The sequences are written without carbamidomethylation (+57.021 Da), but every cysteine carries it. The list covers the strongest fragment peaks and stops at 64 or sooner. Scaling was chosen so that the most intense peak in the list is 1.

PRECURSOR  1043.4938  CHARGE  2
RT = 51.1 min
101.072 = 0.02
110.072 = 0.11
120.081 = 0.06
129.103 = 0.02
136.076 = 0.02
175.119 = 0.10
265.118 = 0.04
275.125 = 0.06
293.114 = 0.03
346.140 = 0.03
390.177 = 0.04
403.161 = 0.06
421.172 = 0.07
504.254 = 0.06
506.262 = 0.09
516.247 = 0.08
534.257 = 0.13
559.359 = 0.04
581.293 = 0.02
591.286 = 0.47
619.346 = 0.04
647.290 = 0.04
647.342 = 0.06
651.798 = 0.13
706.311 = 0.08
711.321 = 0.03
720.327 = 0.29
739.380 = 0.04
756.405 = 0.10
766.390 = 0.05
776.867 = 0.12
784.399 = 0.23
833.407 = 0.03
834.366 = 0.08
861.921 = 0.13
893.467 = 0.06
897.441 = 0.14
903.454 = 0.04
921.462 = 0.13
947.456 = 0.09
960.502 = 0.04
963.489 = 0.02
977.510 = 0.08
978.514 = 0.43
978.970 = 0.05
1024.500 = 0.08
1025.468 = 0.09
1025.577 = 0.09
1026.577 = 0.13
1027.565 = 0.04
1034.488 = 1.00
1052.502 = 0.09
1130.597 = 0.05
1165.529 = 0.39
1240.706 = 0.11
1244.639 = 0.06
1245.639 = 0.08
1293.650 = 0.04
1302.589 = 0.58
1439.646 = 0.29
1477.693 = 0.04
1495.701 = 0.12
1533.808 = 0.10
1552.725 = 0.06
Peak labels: 175.119 [y(1) +R] | 504.254 [y(5)] | 591.286 [y(6) +S] | 706.311 [y(7) +D] | 834.366 [y(8) +Q] | 947.456 [y(9) +L] | 1034.488 [y(10) +S] | 1165.529 [y(11) +M] | 1302.589 [y(12) +H] | 651.798 [y(12)++] | 1439.646 [y(13) +H] | 720.327 [y(13)++] | 1552.725 [y(14) +L] | 776.867 [y(14)++] | 833.407 [y(15)++ +L] | 861.921 [y(16)++ +G] | 897.441 [y(17)++ +A] | 978.970 [y(18)++ +Y] | 293.114 [b(2) +EY] | 421.172 [b(4) +AG] | 534.257 [b(5) +L] | 647.342 [b(6) +L] | 784.399 [b(7) +H] | 921.462 [b(8) +H] | 1052.502 [b(9) +M] | 1495.701 [b(13)] | 711.321 [y(13)-H2O++] | 346.140 [b(3)-H2O] | 403.161 [b(4)-H2O] | 516.247 [b(5)-H2O] | 766.390 [b(7)-H2O] | 903.454 [b(8)-H2O] | 1477.693 [b(13)-H2O] | 265.118 [a(2)] | 506.262 [a(5)] | 619.346 [a(6)] | 756.405 [a(7)] | 893.467 [a(8)] | 1024.500 [a(9)] | 275.125 [int. HH] | 101.072 [imm Q] | 110.072 [imm H] | 136.076 [imm Y]
Possible peptides: {"EYAGLLHHMSLQDSGGQSR": 0.99}
Elemental formula: C87H136N28O30S
Calculated mass: 2084.9698 Da
Error: +1.6 ppm
From protein: Tyrosine-protein kinase Fes/Fps (FES, P07332)
Observed mass: 2084.973 Da

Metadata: Sample organism: Homo sapiens. Sample details: material: bladder tissue; method: LC-MS/MS, Q Exactive HF. Enzymatic digestion was performed using trypsin. Fragmentation was carried out by HCD.